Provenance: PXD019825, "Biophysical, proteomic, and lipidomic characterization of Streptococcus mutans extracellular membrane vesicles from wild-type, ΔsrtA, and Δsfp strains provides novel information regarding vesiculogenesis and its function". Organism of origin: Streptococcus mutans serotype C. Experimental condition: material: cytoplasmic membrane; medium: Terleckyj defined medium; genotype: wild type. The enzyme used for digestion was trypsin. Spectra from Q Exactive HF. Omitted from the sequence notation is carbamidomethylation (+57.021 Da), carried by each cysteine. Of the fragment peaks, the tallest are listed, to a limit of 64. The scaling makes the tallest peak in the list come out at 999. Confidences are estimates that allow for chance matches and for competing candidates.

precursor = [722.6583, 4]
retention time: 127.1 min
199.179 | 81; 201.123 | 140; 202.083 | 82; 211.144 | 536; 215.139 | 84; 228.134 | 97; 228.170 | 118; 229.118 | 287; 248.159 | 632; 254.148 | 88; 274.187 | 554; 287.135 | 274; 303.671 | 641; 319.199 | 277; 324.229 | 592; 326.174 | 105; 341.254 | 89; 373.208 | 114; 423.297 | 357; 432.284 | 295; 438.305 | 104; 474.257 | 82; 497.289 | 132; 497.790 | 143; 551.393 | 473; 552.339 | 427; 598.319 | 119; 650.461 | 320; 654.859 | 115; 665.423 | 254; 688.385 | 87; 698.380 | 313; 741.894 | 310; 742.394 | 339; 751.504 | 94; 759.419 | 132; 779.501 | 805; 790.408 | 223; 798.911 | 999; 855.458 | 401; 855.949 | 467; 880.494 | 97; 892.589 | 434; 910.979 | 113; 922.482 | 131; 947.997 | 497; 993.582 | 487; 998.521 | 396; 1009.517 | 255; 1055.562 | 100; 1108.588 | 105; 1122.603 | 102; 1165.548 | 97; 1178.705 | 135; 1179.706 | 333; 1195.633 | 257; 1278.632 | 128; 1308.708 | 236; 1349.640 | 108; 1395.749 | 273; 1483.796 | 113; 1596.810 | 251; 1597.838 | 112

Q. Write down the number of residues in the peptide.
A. It has 26 residues.

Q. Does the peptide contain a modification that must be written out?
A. No modification to report.

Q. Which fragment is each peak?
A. y2 +TK 248.159, y3 +A 319.199, y4 +L 432.284, y7 +RYE 880.494, y8 +I 993.582, y8²⁺ 497.289, y9 +D 1108.588, y10 +S 1195.633, y10²⁺ 598.319, y11 +L 1308.708, y11²⁺ 654.859, y12 +S 1395.749, y12²⁺ 698.380, y13²⁺ +S 741.894, y14 +N 1596.810, y14²⁺ 798.911, y15²⁺ +I 855.458, y17²⁺ +GQ 947.997, y18²⁺ +T 998.521, b2 +KV 228.170, b4 +PI 438.305, b5 +I 551.393, b6 +V 650.461, b7 +E 779.501, b8 +L 892.589, b11 +TGQ 1178.705, y14-NH3²⁺ 790.408, y16-NH3²⁺ 910.979, b2-NH3 211.144, a7 751.504, SL internal 201.123, NS internal 202.083, LT internal 215.139, IN internal 228.134, VE internal 229.118, TGQ internal 287.135, PII internal 324.229, VPII internal 423.297, PIIVE internal 552.339, PIIVEL internal 665.423, y8²⁺+i 497.790, y13²⁺+i 742.394

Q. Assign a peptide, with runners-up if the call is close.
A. KVPIIVELTGQINSSLSDIRYELATK (prob. 99%)

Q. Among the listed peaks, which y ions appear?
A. y2, y3, y4, y7, y8, y9, y10, y11, y12, y13, y14, y15, y17 and y18.